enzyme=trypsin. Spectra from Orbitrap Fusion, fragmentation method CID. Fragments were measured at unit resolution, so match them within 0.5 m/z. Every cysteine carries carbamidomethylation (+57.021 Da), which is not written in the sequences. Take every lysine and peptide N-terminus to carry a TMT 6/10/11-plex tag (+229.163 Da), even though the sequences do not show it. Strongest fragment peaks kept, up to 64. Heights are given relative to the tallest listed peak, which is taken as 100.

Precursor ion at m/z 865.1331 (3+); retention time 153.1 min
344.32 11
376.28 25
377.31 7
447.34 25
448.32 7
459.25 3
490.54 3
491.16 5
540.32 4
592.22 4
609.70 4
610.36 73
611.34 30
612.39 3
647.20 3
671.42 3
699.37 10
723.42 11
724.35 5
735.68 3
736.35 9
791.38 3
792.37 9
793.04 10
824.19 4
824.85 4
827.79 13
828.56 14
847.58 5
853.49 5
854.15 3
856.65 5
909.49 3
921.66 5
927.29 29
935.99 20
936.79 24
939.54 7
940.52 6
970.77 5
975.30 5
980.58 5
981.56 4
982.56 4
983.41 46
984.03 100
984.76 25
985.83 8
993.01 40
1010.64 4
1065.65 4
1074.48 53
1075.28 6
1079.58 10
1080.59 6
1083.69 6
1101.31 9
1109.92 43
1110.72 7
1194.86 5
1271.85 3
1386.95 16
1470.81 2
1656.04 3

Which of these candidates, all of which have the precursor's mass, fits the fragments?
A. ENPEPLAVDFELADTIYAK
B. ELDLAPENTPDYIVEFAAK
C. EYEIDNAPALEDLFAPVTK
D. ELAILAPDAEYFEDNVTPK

The answer is A. Ion types: b and y; matched: 13 for A, 2 for B, 2 for C and 5 for D.

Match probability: 99%
What each peak is:
* 376.28 = y1
* 447.34 = y2
* 610.36 = y3
* 723.42 = y4
* 939.54 = y6
* 1010.64 = y7
* 699.37 = b4
* 909.49 = b6
* 980.58 = b7
* 1079.58 = b8
* 1470.81 = b11
* 736.35 = b11^2+
* 792.37 = b12^2+
* 827.79 = b13^2+
* 935.99 = b15^2+
* 993.01 = b16^2+
* 1074.48 = b17^2+
* 1109.92 = b18^2+
* 927.29 = b15-H2O^2+
* 983.41 = b16-H2O^2+
* 377.31 = y1 iso1
* 448.32 = y2 iso1
* 611.34 = y3 iso1
* 724.35 = y4 iso1
* 981.56 = b7 iso1
* 1080.59 = b8 iso1